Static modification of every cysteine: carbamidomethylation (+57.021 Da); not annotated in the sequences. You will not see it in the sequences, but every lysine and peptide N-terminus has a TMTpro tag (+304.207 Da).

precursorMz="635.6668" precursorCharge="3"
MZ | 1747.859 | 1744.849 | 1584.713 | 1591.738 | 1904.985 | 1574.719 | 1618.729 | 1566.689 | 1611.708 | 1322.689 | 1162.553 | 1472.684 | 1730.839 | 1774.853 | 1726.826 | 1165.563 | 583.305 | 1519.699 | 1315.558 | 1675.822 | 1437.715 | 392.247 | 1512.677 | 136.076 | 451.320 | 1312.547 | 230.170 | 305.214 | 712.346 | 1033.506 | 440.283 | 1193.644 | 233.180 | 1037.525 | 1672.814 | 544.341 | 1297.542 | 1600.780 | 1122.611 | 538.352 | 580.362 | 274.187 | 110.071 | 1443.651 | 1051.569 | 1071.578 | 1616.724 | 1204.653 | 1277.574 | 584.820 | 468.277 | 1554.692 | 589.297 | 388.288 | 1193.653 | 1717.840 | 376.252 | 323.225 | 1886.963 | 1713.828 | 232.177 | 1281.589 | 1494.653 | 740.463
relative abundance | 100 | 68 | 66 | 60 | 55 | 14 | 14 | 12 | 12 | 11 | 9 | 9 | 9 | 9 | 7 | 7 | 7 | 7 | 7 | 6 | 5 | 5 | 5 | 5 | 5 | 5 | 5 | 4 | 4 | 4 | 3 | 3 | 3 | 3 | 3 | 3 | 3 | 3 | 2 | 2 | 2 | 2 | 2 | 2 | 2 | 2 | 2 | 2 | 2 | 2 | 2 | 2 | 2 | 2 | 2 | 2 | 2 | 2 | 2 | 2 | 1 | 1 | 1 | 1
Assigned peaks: no ion series assigned
Putative IDs: no confident match
Measured neutral mass: 1903.979 Da

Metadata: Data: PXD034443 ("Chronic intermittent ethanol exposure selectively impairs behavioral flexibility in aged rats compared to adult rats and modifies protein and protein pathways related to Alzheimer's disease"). Sample: Rattus norvegicus. Sample details: material: hippocampus; time: aged (70 weeks old at start); tmt mix: ethanol gavage and water gavage rats; fraction: 23. The proteins underwent trypsin digestion. Spectrometer: Q Exactive HF.